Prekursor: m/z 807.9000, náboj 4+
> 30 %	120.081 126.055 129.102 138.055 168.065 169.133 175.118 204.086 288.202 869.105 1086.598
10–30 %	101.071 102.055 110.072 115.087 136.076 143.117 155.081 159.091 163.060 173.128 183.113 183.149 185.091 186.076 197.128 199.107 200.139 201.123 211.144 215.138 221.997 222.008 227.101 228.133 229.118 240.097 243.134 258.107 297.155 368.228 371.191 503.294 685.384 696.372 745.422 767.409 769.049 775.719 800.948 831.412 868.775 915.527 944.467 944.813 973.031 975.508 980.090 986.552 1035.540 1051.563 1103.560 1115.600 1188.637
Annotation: -
Assignment: not identified

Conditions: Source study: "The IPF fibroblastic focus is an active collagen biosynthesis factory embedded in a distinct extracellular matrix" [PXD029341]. The sample was prepared from Homo sapiens. Sample conditions: material: lung tissue, laser capture microdissected; clinical group: idiopathic pulmonary fibrosis. For digestion, trypsin was used. The spectra come from Q Exactive HF, and fragmentation was by HCD.